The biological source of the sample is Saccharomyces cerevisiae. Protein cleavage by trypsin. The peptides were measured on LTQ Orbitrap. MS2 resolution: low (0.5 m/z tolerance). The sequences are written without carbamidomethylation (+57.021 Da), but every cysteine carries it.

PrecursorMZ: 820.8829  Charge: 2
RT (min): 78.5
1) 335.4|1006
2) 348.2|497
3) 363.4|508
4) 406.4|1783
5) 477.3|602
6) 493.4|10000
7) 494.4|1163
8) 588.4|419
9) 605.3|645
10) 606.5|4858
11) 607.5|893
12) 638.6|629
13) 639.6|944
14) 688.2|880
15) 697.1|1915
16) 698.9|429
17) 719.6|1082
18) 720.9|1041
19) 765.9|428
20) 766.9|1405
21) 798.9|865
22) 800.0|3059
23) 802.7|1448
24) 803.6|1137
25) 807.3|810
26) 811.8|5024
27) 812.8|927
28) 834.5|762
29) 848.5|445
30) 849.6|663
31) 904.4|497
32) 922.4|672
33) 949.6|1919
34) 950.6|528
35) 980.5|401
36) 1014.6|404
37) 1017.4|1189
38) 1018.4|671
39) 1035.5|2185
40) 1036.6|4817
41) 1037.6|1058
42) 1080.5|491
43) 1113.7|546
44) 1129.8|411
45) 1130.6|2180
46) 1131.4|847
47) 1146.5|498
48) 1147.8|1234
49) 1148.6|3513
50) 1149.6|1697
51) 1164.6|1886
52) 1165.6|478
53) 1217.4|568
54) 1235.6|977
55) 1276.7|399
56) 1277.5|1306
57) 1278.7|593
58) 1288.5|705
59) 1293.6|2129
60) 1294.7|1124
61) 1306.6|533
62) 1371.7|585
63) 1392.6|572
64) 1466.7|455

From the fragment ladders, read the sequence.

Precursor at m/z 820.8829 and 2+, hence neutral mass 1639.751 Da.

Reading the y ions from the C-terminus, with water plus a proton (19.018) as the start:
y2 335.4: +316.4 = a gap that fits C(+57.02) + R (order open)
y3 406.4: +71.0 = A
y4 493.4: +87.0 = S
y5 606.5: +113.1 = L/I
y6 719.6: +113.1 = L/I
y7 834.5: +114.9 = D
y8 949.6: +115.1 = D
y9 1036.6: +87.0 = S
y10 1164.6: +128.0 = K/Q
y11 1293.6: +129.0 = E
y12 1392.6: +99.0 = V
Last y ion to MH+: 248.2 = a gap that fits F + T, or M(+15.99) + T (order open)

b series read N-terminus first; origin at a proton (1.007):
b ion 348.2: +347.2 = a gap (residues unknown)
b ion 477.3: +129.1 = E
b ion 605.3: +128.0 = K/Q
b ion 807.3: +202.0 = a gap that fits A + M, or D + S, or T + T (order open)
b ion 922.4: +115.1 = D
b ion 1035.5: +113.1 = L/I
b ion 1148.6: +113.1 = L/I
b ion 1235.6: +87.0 = S
b ion 1306.6: +71.0 = A
b ion 1466.7: +160.1 = C(+57.02)
MH+ - H2O - last b ion: 156.0 = R

Reading, N- to C-terminus: {248.2}VE(K/Q)SDDLLSACR (unresolved stretches are given as masses). Any L could be I.

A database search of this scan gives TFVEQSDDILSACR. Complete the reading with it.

248.2: TF, 248.116 by calculation
The peptide's calculated mass is 1639.751 Da.

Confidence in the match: 99%
Labelled peaks: y2 = 335.4, y3 = 406.4, y4 = 493.4, y5 = 606.5, y6 = 719.6, y7 = 834.5, y8 = 949.6, y9 = 1036.6, y10 = 1164.6, y11 = 1293.6, y12 = 1392.6, y12(2+) = 697.1, b3 = 348.2, b4 = 477.3, b5 = 605.3, b7 = 807.3, b8 = 922.4, b9 = 1035.5, b10 = 1148.6, b11 = 1235.6, b12 = 1306.6, b13 = 1466.7, y10-18 = 1146.5, y11-17 = 1276.7, b8-18 = 904.4, b10-18 = 1130.6, precursor-18(2+) = 811.8, y4 iso1 = 494.4, y5 iso1 = 607.5, y8 iso1 = 950.6, y9 iso1 = 1037.6, b10-18 iso1 = 1131.4, b10 iso1 = 1149.6, y10 iso1 = 1165.6, y11 iso1 = 1294.7